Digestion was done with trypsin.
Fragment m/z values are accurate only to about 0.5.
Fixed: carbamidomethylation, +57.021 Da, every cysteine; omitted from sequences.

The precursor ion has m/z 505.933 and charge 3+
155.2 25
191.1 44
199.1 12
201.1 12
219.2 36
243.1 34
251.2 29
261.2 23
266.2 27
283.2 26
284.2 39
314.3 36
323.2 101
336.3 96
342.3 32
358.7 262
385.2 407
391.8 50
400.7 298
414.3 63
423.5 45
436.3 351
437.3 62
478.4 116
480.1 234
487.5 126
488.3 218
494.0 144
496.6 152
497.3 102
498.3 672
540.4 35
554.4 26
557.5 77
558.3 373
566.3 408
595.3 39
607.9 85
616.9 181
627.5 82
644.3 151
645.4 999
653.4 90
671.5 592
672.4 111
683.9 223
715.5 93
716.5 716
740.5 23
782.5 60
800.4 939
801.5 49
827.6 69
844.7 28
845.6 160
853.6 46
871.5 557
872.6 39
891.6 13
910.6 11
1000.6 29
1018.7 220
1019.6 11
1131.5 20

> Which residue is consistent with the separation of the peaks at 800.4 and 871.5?
Measured gap 71.1 versus residue mass 71.0: a match to alanine (A).

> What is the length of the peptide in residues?
Its length is 13 residues.

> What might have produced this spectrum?
VPAFTEAQFKSYK (confidence 99%)

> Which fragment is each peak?
b(6)-H2O 2+ at 314.3 | b(6) 2+ at 323.2 | b(7) 2+ at 358.7 | y(6)-H2O 2+ at 391.8 | y(6) 2+ at 400.7 | y(7) 2+ at 436.3 | b(9)-H2O 2+ at 487.5 | a(5) at 488.3 | b(9) 2+ at 496.6 | b(5)-H2O at 498.3 | b(6) at 645.4 | b(7) at 716.5 | y(6)-H2O at 782.5 | y(6) at 800.4 | y(6) isotope at 801.5 | b(8) at 844.7 | y(7)-H2O at 853.6 | y(7) at 871.5 | y(7) isotope at 872.6 | y(8) at 1000.6

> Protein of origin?
FMN-dependent NADPH-azoreductase (G0X02_04375, A0A6G4ISW0), residues 184 to 196.

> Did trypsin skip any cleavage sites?
1; cleavage was missed after K10.